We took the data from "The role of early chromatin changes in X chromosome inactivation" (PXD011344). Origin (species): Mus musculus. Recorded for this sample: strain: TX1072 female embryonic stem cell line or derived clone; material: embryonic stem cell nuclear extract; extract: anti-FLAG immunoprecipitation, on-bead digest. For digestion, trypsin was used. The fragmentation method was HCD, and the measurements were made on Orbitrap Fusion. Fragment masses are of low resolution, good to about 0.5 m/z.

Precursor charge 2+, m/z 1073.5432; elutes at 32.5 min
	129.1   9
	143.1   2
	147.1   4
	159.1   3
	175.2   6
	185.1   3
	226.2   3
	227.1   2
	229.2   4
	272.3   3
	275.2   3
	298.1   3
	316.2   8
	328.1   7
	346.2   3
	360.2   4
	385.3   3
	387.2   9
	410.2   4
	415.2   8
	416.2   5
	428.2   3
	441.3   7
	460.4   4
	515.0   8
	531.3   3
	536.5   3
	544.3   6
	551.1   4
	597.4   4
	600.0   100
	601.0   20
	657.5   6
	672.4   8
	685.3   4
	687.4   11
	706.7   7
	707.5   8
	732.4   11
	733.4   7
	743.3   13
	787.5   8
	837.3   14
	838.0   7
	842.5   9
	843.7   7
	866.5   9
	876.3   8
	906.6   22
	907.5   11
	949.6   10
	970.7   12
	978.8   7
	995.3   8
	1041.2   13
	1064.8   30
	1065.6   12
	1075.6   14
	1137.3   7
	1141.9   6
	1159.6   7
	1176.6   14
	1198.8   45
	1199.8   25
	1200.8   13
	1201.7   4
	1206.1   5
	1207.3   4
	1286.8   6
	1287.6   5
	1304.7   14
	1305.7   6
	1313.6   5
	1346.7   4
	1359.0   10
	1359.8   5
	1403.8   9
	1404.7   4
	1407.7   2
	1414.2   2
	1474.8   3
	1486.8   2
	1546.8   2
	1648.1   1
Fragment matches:
147.1,y1 +K
275.2,y2 +K
346.2,y3 +A
460.4,y4 +N
687.4,y6 +NL
1075.6,y10
1176.6,y11 +T
1304.7,y12 +Q
1403.8,y13 +V
1474.8,y14 +A
866.5,y16++ +EQ
185.1,b2 +SP
316.2,b3 +M
415.2,b4 +V
544.3,b5 +E
672.4,b6 +Q
743.3,b7 +A
842.5,b8 +V
129.1,y1-H2O
1159.6,y11-NH3
1286.8,y12-H2O
298.1,b3-H2O
387.2,a4
970.7,b9 or y9-H2O
1064.8,precursor-H2O++
1305.7,y12 isotope
1404.7,y13 isotope
Best hit: SPMVEQAVQTSSVDNLNAKK
Confidence: 99%
Theoretical neutral mass: 2145.0736 Da | Error: -0.8 ppm | Intensity explained: 31% | Bonds covered: 14 of 19 | Protein: Protein LSM14 homolog B (Lsm14b, Q8CGC4) | Protein's organism: Mus musculus | Precursor neutral mass: 2145.072 Da